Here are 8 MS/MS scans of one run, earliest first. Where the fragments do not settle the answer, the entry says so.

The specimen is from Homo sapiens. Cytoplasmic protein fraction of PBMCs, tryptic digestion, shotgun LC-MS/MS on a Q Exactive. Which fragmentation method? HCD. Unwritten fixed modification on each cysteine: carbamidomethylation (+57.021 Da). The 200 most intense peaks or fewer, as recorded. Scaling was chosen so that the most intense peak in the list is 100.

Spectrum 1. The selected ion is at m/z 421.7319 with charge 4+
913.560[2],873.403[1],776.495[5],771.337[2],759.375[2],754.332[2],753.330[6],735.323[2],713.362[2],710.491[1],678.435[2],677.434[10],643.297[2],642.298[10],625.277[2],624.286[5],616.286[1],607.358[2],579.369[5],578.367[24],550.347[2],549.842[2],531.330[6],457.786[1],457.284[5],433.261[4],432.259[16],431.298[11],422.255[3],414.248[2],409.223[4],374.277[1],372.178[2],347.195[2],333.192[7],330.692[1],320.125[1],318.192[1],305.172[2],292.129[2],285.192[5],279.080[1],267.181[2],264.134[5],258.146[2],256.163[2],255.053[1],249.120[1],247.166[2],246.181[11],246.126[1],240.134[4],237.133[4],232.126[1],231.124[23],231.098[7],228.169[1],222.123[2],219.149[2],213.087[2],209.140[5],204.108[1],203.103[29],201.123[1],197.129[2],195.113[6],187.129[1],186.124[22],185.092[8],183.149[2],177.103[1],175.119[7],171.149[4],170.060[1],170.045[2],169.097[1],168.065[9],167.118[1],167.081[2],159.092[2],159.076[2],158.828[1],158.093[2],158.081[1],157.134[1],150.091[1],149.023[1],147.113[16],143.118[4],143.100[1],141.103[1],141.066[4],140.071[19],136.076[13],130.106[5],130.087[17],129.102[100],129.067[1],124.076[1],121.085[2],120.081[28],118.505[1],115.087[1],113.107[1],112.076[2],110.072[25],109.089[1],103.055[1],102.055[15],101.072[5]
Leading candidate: [+42.0106]-EWLDGKHVVFGKVK (90%)
Error: -9.4 ppm
Intensity explained: 52%
Backbone bonds with an ion: 10 of 13
Identified fragments:
Imm-E	102.06
Imm-H	110.07
Imm-F	120.08
Imm-F isotope	121.09
y1-H2O	129.10
y1-NH3	130.09
y1-H2O isotope	130.11
y1	147.11
Imm-W	159.09
y2-H2O	228.17
y2	246.18
GKV internal	285.19
FGK internal	333.19
y3	374.28
y4	431.30
VFGK internal	432.26
VFGK internal isotope	433.26
y8^2	457.28
y8^2 isotope	457.79
y10^2	549.84
y10^2 isotope	550.35
y5	578.37
y5 isotope	579.37
y11^2	607.36
y6	677.43
y6 isotope	678.44
y7	776.50
y8	913.56

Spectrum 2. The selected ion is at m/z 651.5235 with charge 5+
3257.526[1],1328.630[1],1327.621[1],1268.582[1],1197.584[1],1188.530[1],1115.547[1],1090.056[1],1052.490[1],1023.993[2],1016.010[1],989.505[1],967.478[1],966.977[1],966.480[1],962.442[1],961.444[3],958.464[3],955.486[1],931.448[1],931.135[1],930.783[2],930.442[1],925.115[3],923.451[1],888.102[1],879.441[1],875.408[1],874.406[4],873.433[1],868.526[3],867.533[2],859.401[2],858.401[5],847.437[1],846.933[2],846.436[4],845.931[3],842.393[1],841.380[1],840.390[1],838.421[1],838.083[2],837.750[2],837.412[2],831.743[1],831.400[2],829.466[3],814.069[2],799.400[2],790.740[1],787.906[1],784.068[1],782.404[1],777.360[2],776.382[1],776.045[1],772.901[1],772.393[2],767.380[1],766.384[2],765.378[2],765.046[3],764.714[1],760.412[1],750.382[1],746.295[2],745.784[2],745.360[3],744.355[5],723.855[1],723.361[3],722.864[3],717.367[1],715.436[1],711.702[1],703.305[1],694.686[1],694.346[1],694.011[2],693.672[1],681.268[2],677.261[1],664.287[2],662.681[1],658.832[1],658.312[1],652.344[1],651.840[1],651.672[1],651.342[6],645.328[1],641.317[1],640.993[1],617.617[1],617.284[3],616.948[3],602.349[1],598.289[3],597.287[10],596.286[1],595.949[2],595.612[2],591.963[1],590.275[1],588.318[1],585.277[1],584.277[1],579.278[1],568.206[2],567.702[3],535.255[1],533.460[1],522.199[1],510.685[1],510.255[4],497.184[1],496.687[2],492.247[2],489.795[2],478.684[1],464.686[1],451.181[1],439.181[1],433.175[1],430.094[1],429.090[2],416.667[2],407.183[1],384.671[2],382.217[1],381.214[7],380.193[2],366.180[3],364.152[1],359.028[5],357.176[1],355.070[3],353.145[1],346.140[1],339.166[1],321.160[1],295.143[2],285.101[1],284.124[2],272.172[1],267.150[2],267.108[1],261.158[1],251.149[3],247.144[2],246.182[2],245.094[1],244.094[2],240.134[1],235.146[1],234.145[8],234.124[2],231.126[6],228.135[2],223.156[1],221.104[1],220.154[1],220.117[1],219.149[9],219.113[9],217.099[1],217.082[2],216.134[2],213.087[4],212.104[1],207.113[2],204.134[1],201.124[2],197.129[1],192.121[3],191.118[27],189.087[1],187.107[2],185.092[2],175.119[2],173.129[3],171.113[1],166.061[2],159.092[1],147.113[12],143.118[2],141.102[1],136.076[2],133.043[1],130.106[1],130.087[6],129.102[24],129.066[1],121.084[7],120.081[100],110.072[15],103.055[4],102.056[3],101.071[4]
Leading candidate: AFFVQTCREEHKKKHPDASVNFSEFSK (90%)
Error: +1.1 ppm
Intensity explained: 62%
Backbone bonds with an ion: 14 of 26
Identified fragments:
Imm-Q	101.07
Imm-E	102.06
Imm-H	110.07
Imm-F	120.08
Imm-F isotope	121.08
y1-H2O	129.10
y1-NH3	130.09
y1-H2O isotope	130.11
Imm-C(cam)	133.04
y1	147.11
PD-CO internal	185.09
SV internal	187.11
SE-CO internal	189.09
a2	191.12
a2 isotope	192.12
PD internal	213.09
y2-H2O	216.13
SE internal	217.08
b2	219.11
FV-CO internal	219.15
b2 isotope	220.12
FV-CO internal isotope	220.15
VQ internal	228.14
y2	234.15
y2 isotope	235.15
FV internal	247.14
EH internal	267.11
FF-CO internal	267.15
PDA internal	284.12
FF internal	295.14
FSE-H2O internal	346.14
FSE internal	364.15
b3	366.18
y3	381.21
y3 isotope	382.22
SEFS internal	451.18
y4-H2O	492.25
y4	510.26
y5-H2O	579.28
y5	597.29
y5 isotope	598.29
y17^3	662.68
y6	744.36
y6 isotope	745.36
b19^3	766.38
b20^3	799.40
b21^3	837.41
b21^3 isotope	837.75
b21^3 2nd isotope	838.08
b21^3 3rd isotope	838.42
y7-H2O	840.39
y7-NH3	841.38
y7	858.40
y7 isotope	859.40
y23^3	930.44
y23^3 isotope	930.78
b15-NH3^2	955.49
b24^3	958.46
y10	1115.55
b10	1268.58
y12	1327.62
y12 isotope	1328.63

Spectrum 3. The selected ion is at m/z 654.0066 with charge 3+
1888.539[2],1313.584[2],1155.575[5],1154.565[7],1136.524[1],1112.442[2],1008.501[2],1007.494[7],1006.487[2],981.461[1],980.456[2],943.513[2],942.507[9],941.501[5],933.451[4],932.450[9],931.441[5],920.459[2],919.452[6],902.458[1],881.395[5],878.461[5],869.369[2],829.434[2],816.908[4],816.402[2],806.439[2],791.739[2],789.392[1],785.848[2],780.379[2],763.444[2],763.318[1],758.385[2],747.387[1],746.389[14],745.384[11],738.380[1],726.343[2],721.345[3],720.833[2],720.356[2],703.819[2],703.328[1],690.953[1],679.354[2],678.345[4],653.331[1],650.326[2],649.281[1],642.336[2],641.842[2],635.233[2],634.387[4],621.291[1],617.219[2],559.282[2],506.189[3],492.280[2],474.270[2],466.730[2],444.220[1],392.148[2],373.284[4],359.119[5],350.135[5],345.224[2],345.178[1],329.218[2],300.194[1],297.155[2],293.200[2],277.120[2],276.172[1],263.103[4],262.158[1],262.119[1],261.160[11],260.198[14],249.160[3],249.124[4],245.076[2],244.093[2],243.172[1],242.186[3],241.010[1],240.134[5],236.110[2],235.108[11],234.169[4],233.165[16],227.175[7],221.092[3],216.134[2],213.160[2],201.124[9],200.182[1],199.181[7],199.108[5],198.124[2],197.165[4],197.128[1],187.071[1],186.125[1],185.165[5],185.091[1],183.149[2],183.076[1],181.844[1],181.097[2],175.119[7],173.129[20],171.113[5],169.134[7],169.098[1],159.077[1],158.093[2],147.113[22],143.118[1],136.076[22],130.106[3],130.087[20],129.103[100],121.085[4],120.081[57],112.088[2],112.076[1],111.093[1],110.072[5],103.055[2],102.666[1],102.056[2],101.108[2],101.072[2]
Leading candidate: KSIYGEKFEDENFILK (99%)
Error: -0.5 ppm
Intensity explained: 51%
Backbone bonds with an ion: 13 of 15
Identified fragments:
a1	101.11
Imm-E	102.06
Imm-F	120.08
Imm-F isotope	121.09
y1-H2O	129.10
y1-NH3	130.09
y1-H2O isotope	130.11
Imm-Y	136.08
y1	147.11
b2-H2O	198.12
b2-NH3	199.11
b2	216.13
y2-H2O	242.19
y2-NH3	243.17
y2	260.20
b3	329.22
YGE internal	350.14
DEN internal	359.12
y3	373.28
FED internal	392.15
b4-H2O	474.27
b4	492.28
DENF internal	506.19
y5	634.39
y10^2	641.84
b6	678.35
b6 isotope	679.35
b12^2	720.83
y6	763.44
b13-NH3^2	785.85
b7	806.44
y13^2	816.40
y7	878.46
y8	1007.49
y8 isotope	1008.50
y9	1154.57
y9 isotope	1155.58

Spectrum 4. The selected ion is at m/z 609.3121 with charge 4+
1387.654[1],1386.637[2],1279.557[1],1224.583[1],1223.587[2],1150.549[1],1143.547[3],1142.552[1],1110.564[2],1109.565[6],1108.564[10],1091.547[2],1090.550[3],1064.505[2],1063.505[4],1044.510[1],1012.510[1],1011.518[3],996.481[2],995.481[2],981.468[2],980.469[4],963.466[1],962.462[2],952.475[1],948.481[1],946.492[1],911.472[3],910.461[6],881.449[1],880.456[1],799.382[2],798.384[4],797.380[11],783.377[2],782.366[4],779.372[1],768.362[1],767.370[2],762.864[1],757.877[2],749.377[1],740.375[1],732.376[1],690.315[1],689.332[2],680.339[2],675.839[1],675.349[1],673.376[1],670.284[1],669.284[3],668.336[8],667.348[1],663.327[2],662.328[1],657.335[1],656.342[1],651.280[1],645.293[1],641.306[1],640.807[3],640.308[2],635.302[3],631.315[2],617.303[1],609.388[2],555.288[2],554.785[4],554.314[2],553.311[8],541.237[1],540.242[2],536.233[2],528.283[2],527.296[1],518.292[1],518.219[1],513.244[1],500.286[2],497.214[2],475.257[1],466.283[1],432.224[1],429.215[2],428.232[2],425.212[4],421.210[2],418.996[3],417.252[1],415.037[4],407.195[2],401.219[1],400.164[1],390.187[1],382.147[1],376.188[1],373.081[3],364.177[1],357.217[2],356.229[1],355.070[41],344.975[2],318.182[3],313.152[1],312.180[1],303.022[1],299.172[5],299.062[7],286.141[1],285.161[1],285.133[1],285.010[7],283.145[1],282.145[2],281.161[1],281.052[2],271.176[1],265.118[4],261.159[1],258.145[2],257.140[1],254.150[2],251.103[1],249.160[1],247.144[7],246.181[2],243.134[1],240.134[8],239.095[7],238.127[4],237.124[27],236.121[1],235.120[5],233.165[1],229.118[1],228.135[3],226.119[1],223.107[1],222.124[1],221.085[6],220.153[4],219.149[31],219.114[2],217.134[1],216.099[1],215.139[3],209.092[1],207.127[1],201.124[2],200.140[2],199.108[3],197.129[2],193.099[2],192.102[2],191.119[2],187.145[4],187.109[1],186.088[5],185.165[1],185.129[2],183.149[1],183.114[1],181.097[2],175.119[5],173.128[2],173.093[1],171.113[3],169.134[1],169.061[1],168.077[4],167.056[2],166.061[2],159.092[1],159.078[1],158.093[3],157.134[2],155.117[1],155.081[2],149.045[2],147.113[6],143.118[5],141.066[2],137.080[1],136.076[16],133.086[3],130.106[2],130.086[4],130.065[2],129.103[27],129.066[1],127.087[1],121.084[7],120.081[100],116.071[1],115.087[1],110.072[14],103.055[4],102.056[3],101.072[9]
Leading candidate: FVQGIFVEKYDPTIEDSYRK (99%)
Error: -1.0 ppm
Intensity explained: 54%
Backbone bonds with an ion: 11 of 19
Identified fragments:
Imm-Q	101.07
Imm-E	102.06
Imm-F	120.08
Imm-F isotope	121.08
y1-H2O	129.10
y1-NH3	130.09
y1-H2O isotope	130.11
Imm-Y	136.08
Imm-Y isotope	137.08
GI-CO internal	143.12
y1	147.11
QG-CO internal	158.09
GI internal	171.11
PT-H2O internal	181.10
QG internal	186.09
TI-CO internal	187.15
TI-H2O internal	197.13
PT internal	199.11
VQ-CO internal	200.14
VE-CO internal	201.12
TI internal	215.14
a2	219.15
a2 isotope	220.15
SY-CO internal	223.11
VQ internal	228.14
VE internal	229.12
IF-CO internal	233.17
EK-H2O internal	240.13
IE internal	243.13
b2	247.14
SY internal	251.10
EK internal	258.15
IF internal	261.16
QGI internal	299.17
GIF internal	318.18
FVE internal	376.19
y6-H2O^2	390.19
KYD internal	407.20
GIFV internal	417.25
EKY internal	421.21
b4	432.22
b5-H2O	527.30
b5-NH3	528.28
EKYD internal	536.23
y4	553.31
y4 isotope	554.31
y9^2	554.79
y9^2 isotope	555.29
y5	668.34
b6-NH3	675.35
y12^2	757.88
y6-H2O	779.37
y6	797.38
y6 isotope	798.38
y6 2nd isotope	799.38
y7	910.46
y8	1011.52
y9-H2O	1090.55
y9-H2O isotope	1091.55
y9	1108.56
y9 isotope	1109.57
y9 2nd isotope	1110.56
y10	1223.59
y10 isotope	1224.58

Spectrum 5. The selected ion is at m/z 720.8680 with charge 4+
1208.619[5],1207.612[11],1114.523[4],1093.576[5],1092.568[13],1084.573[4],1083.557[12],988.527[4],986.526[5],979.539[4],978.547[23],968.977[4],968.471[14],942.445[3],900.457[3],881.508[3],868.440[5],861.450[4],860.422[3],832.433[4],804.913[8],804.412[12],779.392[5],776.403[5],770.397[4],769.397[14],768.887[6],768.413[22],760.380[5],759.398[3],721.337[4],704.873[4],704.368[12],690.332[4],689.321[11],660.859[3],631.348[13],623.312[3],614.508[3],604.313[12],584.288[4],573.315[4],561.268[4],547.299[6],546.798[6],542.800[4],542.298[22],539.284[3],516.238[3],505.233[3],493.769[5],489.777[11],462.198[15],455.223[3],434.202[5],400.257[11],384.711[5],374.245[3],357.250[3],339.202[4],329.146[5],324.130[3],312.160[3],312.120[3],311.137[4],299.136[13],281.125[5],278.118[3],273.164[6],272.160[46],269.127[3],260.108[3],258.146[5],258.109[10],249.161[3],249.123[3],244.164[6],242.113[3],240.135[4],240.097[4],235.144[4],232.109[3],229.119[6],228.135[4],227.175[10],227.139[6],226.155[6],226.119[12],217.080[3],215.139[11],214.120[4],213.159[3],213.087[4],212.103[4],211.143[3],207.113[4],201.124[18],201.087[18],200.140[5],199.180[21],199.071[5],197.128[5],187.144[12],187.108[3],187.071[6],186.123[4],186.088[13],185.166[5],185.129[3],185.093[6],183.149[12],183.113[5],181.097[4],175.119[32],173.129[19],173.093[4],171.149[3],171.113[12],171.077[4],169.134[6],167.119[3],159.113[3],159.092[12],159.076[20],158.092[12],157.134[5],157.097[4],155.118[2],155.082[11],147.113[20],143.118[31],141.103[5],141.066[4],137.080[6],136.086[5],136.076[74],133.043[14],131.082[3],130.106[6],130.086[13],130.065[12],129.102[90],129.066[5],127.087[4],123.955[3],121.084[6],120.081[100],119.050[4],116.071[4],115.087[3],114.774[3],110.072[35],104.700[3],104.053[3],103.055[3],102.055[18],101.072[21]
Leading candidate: TGLIPSNYVAEQAESIDNPLHEAAKRG (90%)
Error: +0.5 ppm
Intensity explained: 33%
Backbone bonds with an ion: 14 of 26
Identified fragments:
Imm-Q	101.07
Imm-E	102.06
Imm-H	110.07
a2	131.08
Imm-Y	136.08
Imm-Y isotope	137.08
b2-H2O	141.07
b2	159.08
a3	244.16
b3	272.16
b3 isotope	273.16
PSN-H2O internal	281.13
PSN internal	299.14
AEQ-H2O internal	311.14
AEQ internal	329.15
y7^2	384.71
PSNY internal	462.20
y9^2	489.78
y10^2	546.80
y10^2 isotope	547.30
PSNYV internal	561.27
y11^2	604.31
y6	631.35
y12^2	660.86
y13^2	704.37
y13^2 isotope	704.87
y14-NH3^2	760.38
y7	768.41
y14^2	768.89
y15^2	804.41
y15^2 isotope	804.91
y16^2	868.44
y8	881.51
y18^2	968.47
y18^2 isotope	968.98
y9	978.55
y11	1207.61
y11 isotope	1208.62

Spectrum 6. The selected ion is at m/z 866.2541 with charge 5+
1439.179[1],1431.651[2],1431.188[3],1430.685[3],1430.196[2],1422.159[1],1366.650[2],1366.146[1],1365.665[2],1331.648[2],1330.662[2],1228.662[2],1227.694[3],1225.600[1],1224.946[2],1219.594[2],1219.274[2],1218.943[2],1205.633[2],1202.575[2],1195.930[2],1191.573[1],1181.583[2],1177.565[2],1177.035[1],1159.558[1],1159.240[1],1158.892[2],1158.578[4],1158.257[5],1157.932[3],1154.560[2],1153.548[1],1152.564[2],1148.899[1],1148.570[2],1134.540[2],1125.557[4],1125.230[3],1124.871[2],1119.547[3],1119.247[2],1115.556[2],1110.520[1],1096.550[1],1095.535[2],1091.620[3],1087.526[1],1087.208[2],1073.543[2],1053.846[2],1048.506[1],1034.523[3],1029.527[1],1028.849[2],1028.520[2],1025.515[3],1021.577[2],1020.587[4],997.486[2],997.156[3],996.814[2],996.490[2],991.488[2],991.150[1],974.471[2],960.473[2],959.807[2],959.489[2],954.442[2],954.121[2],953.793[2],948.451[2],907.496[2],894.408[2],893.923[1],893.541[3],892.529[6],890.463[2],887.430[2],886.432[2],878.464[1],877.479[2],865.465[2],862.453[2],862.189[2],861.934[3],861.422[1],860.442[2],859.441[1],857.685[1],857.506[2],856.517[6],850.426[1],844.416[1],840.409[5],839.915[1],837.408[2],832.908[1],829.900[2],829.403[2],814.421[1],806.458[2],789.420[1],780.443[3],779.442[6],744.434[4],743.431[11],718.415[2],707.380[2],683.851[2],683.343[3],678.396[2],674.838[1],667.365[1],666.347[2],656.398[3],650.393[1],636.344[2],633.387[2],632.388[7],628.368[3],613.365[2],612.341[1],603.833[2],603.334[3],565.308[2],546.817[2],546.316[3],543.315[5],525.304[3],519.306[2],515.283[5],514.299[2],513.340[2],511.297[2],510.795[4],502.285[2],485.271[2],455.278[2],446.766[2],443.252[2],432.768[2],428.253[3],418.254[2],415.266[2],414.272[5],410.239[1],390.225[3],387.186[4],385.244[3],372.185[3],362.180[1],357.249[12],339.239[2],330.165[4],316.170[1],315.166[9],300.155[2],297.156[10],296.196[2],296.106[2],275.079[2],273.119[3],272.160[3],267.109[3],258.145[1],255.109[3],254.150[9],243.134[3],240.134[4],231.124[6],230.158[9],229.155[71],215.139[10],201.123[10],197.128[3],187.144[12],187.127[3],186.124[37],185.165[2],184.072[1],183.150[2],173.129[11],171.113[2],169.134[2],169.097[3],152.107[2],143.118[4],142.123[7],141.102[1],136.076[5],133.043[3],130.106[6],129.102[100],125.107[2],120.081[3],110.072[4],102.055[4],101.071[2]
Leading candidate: LTGIKHELQANCYEEVKDRCTLAEKLGGSAVISLEGKPL (99%)
Error: -0.2 ppm
Intensity explained: 52%
Backbone bonds with an ion: 24 of 38
Identified fragments:
Imm-Q	101.07
Imm-E	102.06
Imm-H	110.07
Imm-C(cam)	133.04
Imm-Y	136.08
GI-CO internal	143.12
GI internal	171.11
IS-CO internal	173.13
GK internal	186.12
GK internal isotope	187.13
a2	187.14
b2-H2O	197.13
IS internal	201.12
b2	215.14
y2	229.16
y2 isotope	230.16
EK-H2O internal	240.13
EL internal	243.13
b3-H2O	254.15
EK internal	258.15
HE internal	267.11
b3	272.16
GGSA internal	273.12
NC internal	275.08
EGK-H2O internal	297.16
LEG internal	300.16
EGK internal	315.17
EGK internal isotope	316.17
SLE internal	330.17
y3-H2O	339.24
y3	357.25
b4	385.24
SLEG internal	387.19
b7^2	390.23
y4	414.27
EKLG internal	428.25
ISLE internal	443.25
b8^2	446.77
b9-NH3^2	502.29
b9^2	510.80
b9^2 isotope	511.30
b5	513.34
y5-H2O	525.30
y5	543.32
b10^2	546.32
b10^2 isotope	546.82
b11^2	603.33
b11^2 isotope	603.83
y19^3	628.37
b6-H2O	632.39
b6-H2O isotope	633.39
b6	650.39
y6	656.40
b12-NH3^2	674.84
y7	743.43
y7 isotope	744.43
b7	779.44
b7 isotope	780.44
b14^2	829.40
b14^2 isotope	829.90
y8	856.52
b8	892.53
b15^2	893.92
b24^3	953.79
b24^3 isotope	954.12
b25^3	996.49
b9	1020.59
b10	1091.62
y13	1227.69
b23^2	1365.67
b24^2	1430.20
b24^2 isotope	1430.69
b24^2 2nd isotope	1431.19

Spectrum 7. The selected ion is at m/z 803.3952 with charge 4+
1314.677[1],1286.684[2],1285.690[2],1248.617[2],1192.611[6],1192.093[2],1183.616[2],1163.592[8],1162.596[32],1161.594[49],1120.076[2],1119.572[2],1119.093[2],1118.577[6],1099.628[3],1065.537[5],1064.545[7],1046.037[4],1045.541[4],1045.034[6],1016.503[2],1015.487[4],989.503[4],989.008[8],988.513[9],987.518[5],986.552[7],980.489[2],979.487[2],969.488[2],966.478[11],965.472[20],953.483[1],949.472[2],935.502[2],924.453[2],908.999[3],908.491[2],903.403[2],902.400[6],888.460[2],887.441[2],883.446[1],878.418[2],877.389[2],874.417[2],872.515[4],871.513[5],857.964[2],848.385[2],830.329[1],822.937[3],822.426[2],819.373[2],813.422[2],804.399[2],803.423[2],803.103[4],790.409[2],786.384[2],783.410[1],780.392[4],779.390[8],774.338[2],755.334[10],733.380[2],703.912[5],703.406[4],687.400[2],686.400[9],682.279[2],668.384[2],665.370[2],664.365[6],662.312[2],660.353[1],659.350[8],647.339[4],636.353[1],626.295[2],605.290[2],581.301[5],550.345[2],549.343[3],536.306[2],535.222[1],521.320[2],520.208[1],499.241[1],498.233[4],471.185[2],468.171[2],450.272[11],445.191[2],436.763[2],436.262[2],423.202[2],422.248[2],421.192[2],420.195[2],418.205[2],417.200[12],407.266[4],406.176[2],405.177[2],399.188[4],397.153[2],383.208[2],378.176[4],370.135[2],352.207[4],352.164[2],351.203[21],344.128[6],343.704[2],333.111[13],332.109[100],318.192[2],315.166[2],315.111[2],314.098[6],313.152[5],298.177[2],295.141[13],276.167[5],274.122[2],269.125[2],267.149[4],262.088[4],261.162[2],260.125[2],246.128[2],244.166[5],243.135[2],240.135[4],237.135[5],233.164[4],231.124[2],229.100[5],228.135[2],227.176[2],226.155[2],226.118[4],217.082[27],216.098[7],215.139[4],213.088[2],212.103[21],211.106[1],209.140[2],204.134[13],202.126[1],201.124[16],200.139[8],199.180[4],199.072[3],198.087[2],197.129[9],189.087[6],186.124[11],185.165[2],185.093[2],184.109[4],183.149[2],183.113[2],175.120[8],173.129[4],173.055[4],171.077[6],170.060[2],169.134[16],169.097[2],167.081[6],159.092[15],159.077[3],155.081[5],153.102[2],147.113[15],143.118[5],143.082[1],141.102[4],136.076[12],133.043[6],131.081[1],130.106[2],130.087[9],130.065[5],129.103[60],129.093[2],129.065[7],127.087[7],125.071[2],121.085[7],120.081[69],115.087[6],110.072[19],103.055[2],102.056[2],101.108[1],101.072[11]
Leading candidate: AGPNTN[+0.9840]GSQFFICTAKTEWLDGKHVVFGK (75%); alternatively AGPN[+0.9840]TNGSQFFICTAKTEWLDGKHVVFGK (10%); alternatively AGPNTNGSQ[+0.9840]FFICTAKTEWLDGKHVVFGK (10%)
The fragments leave the site open.
Identified fragments (first sequence):
a2	101.07
Imm-K	101.11
Imm-E	102.06
Imm-H	110.07
Imm-F	120.08
Imm-F isotope	121.09
b2	129.07
y1-H2O	129.10
y1-NH3	130.09
y1-H2O isotope	130.11
Imm-C(cam)	133.04
y1	147.11
Imm-W	159.09
y2-H2O	186.12
y2	204.13
b3	226.12
GPN internal	269.13
PNT-H2O internal	295.14
PNT internal	313.15
y6^2	343.70
y3	351.20
y3 isotope	352.21
FIC internal	421.19
b5-H2O	423.20
y8^2	436.26
y4	450.27
y5	549.34
y5 isotope	550.35
y17^3	659.35
b8-H2O	682.28
y6	686.40
y6 isotope	687.40
b16^2	848.39
y15^2	857.96
y8	871.51
y8 isotope	872.52
y16^2	908.49
y16^2 isotope	909.00
y17-H2O^2	979.49
y9	986.55
y17^2	988.51
y17^2 isotope	989.01
y17^2 2nd isotope	989.50
y18^2	1045.03
y18^2 isotope	1045.54
y18^2 2nd isotope	1046.04
y10	1099.63
y19^2	1118.58
y20-NH3^2	1183.62
y11	1285.69
y11 isotope	1286.68

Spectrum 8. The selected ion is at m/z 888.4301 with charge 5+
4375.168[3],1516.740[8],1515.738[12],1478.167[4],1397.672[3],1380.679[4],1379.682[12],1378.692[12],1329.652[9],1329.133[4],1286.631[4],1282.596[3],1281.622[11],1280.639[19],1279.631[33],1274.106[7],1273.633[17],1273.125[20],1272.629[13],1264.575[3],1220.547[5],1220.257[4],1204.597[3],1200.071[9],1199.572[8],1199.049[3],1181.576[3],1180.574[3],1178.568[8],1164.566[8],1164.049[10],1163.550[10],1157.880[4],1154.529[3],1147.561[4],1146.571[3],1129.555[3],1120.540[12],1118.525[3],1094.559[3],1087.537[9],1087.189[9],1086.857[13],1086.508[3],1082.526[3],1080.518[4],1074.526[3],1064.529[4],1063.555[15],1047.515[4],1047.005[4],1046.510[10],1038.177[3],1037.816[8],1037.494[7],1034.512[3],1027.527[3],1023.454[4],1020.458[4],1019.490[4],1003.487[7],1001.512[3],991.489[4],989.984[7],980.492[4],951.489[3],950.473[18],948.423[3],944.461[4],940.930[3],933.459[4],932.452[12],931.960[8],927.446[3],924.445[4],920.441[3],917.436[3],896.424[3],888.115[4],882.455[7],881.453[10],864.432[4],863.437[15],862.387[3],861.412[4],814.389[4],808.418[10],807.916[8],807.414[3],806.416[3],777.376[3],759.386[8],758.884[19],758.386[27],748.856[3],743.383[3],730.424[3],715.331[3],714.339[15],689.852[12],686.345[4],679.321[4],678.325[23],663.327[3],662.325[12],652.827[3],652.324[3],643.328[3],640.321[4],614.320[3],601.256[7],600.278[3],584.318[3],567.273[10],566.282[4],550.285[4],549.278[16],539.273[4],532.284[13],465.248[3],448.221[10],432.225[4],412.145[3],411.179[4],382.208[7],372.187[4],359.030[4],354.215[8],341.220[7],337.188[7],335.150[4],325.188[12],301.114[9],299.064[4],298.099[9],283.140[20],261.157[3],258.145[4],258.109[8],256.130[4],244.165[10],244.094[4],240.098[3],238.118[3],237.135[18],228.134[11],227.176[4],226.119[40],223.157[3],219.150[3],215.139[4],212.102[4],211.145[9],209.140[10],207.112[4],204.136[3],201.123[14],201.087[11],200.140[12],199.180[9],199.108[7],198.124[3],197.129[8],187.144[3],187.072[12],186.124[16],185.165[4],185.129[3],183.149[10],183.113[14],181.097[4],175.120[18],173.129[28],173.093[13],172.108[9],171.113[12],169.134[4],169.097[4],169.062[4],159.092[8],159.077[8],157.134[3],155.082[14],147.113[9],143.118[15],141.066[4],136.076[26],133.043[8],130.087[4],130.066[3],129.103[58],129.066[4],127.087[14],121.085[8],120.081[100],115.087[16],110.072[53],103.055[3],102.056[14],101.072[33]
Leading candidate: SLGPQVAEGENVFGVCHIFASFNDTFVHVTDLSGKETICR (90%)
Error: -0.4 ppm
Intensity explained: 61%
Backbone bonds with an ion: 25 of 39
Identified fragments:
Imm-Q	101.07
Imm-E	102.06
Imm-H	110.07
Imm-F	120.08
Imm-F isotope	121.09
GP-CO internal	127.09
Imm-C(cam)	133.04
AS-H2O internal	141.07
LG-CO internal	143.12
GP internal	155.08
AS internal	159.08
EG-H2O internal	169.06
LG internal	171.11
AE-CO internal	173.09
a2	173.13
y1	175.12
b2-H2O	183.11
GK internal	186.12
EG internal	187.07
TI-CO internal	187.14
TI-H2O internal	197.13
PQ-CO internal	198.12
QV-CO internal	200.14
AE internal	201.09
b2	201.12
VH-CO internal	209.14
TI internal	215.14
PQ internal	226.12
QV internal	228.13
VH internal	237.14
AEG-H2O internal	240.10
EN internal	244.09
AEG internal	258.11
b3	258.15
IF internal	261.16
GPQ internal	283.14
GEN internal	301.11
PQV internal	325.19
y2	335.15
b4-H2O	337.19
GPQV internal	382.21
CHI internal	411.18
y7^2	432.23
b5-H2O	465.25
y9^2	532.28
y4	549.28
y4 isotope	550.29
y11^2	640.32
y5	678.33
y12^2	689.85
y13^2	758.39
y13^2 isotope	758.88
y13^2 2nd isotope	759.39
y6	806.42
y6 isotope	807.41
y14^2	807.92
y14^2 isotope	808.42
y7	863.44
y7 isotope	864.43
y15^2	881.45
y16^2	931.96
y8-H2O	932.45
y8-H2O isotope	933.46
y8	950.47
y17-H2O^2	980.49
y27^3	1037.49
y18^2	1046.51
y18^2 isotope	1047.01
y18^2 2nd isotope	1047.52
y9	1063.56
b11	1082.53
y28^3	1086.51
y20^2	1163.55
y20^2 isotope	1164.05
y10	1178.57
b12	1181.58
y22^2	1272.63
y22^2 isotope	1273.13
y22^2 2nd isotope	1273.63
y11	1279.63
y11 isotope	1280.64
y23^2	1329.13
y12	1378.69
y24^2	1397.67
y13	1515.74
y13 isotope	1516.74